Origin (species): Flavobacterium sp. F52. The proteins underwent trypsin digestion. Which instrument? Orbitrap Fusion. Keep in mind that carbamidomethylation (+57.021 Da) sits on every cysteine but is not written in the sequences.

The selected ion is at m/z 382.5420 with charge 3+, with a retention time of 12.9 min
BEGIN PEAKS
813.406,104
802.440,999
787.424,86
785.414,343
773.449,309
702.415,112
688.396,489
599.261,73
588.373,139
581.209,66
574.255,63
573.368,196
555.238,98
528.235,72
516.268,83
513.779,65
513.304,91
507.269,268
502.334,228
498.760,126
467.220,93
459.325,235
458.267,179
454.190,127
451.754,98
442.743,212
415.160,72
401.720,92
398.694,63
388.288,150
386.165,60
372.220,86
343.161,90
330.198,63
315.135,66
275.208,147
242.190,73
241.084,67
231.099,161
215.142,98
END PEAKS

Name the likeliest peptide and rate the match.
1. TEINDANLKK [99%]

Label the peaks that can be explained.
y7+ = 802.440 | y6+ = 688.396 | y7-NH3+ = 785.414 | y4+ = 502.334 | y5+ = 573.368 | y8++ = 458.267 | b2+ = 231.099 | y3+ = 388.288 | y2+ = 275.208 | b5-H2O+ = 555.238 | y7++ = 401.720 | int. IND = 343.161 | y9-H2O++ = 513.779
Likely interfering peptide: IEEANEALKK/3 at m/z 382.21, with y4+ = 459.325 | y5+ = 588.373 | y6+ = 702.415 | y7+ = 773.449